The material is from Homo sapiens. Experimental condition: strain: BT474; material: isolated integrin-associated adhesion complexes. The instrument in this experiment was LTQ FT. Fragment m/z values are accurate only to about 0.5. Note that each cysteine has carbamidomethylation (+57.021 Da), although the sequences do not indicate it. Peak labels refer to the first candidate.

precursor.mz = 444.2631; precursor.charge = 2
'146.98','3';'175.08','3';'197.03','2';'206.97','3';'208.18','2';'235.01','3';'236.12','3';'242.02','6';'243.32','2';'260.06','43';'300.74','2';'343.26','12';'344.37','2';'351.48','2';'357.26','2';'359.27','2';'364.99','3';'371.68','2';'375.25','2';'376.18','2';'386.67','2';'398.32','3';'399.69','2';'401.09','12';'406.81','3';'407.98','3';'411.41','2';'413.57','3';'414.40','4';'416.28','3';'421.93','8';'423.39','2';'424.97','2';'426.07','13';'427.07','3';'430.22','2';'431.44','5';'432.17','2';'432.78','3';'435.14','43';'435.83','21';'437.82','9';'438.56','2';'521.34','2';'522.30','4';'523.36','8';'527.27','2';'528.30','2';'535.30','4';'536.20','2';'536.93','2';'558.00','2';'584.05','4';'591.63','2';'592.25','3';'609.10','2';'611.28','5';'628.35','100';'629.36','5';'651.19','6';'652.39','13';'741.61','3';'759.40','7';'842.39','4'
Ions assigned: 146.98 (y1), 260.06 (y2), 343.26 (b3), 430.22 (y4-H2O), 435.14 (p-H2O 2+), 528.30 (y5-NH3), 611.28 (b6-NH3), 628.35 (b6), 759.40 (y7)
Assignment: KP[Oxidation]TPSTLK
Match confidence: tentative, 60%
Could also be: KGDIVDIK [doubtful, 20%]
More than one peptide fits the precursor and some of the fragments.
Observed mass: 886.512 Da